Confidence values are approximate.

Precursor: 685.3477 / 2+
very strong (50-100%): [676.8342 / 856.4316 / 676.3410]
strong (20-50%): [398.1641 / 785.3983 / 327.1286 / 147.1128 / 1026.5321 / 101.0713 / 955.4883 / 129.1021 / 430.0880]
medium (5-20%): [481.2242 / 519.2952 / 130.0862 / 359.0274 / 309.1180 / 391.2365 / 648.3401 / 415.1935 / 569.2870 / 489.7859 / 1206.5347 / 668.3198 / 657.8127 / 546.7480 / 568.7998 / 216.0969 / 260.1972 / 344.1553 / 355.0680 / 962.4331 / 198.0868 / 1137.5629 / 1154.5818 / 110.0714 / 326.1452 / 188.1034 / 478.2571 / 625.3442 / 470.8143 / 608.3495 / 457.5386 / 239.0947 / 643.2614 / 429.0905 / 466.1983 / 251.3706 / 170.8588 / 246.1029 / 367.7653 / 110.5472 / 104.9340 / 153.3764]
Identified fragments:
147.1128: y(1) +K
260.1972: y(2) +L
391.2365: y(3) +M
519.2952: y(4) +Q
648.3401: y(5) +E
785.3983: y(6) +H
856.4316: y(7) +A
955.4883: y(8) +V
478.2571: y(8)++
1026.5321: y(9) +A
1154.5818: y(10) +Q
216.0969: b(2) +QS
344.1553: b(3) +Q
415.1935: b(4) +A
129.1021: y(1)-H2O
130.0862: y(1)-NH3
1137.5629: y(10)-NH3
568.7998: y(10)-H2O++
569.2870: y(10)-NH3++
198.0868: b(2)-H2O
326.1452: b(3)-H2O
327.1286: b(3)-NH3
398.1641: b(4)-NH3
962.4331: b(9)-NH3
481.2242: b(9)-H2O++
546.7480: b(10)-H2O++
1206.5347: b(11)-NH3
101.0713: a(1)
188.1034: a(2)
676.3410: parent-H2O++
676.8342: parent-NH3++
110.0714: H immonium
Proposed sequence: QSQAVAHEQMLK (99%)
Elemental formula: C57H96N18O19S
Monoisotopic mass: 1368.6820 Da

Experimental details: Organism(s): Marchantia polymorpha. The proteins were cleaved with trypsin. The measurements used Q Exactive Plus as the mass spectrometer and HCD for fragmentation.